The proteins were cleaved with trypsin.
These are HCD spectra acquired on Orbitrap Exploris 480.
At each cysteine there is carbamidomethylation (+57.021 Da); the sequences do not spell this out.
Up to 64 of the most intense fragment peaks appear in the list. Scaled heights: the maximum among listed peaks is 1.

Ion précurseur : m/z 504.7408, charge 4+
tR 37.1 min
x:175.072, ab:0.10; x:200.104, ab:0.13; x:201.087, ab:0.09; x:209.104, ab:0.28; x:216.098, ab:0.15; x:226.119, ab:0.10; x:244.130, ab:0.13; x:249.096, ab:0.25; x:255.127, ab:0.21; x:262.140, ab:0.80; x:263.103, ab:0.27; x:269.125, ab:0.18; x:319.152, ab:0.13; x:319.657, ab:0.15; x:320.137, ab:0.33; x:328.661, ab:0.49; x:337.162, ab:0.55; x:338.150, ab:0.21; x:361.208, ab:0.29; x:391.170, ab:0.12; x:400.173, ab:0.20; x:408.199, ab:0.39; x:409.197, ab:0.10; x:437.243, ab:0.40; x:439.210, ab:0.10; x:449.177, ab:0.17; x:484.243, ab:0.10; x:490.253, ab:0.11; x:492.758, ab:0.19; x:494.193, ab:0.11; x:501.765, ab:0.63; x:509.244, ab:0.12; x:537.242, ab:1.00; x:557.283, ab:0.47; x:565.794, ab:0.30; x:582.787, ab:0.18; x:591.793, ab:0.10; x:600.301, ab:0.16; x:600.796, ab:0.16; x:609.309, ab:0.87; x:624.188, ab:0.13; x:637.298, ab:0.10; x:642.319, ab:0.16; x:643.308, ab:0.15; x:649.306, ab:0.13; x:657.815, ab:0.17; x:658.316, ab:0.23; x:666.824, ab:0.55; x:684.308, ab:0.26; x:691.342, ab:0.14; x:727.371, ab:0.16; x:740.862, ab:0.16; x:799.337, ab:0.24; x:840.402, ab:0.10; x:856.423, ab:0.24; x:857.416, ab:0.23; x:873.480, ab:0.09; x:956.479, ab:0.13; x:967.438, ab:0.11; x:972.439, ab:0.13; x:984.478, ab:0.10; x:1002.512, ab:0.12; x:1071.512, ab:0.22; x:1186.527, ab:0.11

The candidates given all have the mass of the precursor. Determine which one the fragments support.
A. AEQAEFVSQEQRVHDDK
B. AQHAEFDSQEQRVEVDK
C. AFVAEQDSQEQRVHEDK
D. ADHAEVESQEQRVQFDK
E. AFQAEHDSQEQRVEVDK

Result: B, AQHAEFDSQEQRVEVDK. The b and y ion matches total 2 for A, 18 for B, 1 for C, 1 for D and 13 for E.

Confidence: 99%
Ion assignments: 537.242 (b5), 609.309 (y10^2), 262.140 (y2), 501.765 (y8^2), 666.824 (y11^2), 337.162 (b3), 557.283 (y9-NH3^2), 437.243 (y7^2), 408.199 (b4), 320.137 (b3-NH3), 565.794 (y9^2), 361.208 (y3), 209.104 (int(HA)), 263.103 (int(FD)), 684.308 (b6), 799.337 (b7), 658.316 (y11-NH3^2), 400.173 (b7^2), 492.758 (y8-H2O^2), 269.125 (b5^2), 657.815 (y11-H2O^2), 600.796 (y10-NH3^2), 600.301 (y10-H2O^2), 216.098 (int(SQ)), 200.104 (b2), 244.130 (y2-H2O), 319.152 (b3-H2O), 509.244 (a5), 391.170 (b4-NH3), 490.253 (y4), 840.402 (y14^2), 873.480 (y7), 201.087 (int(AE))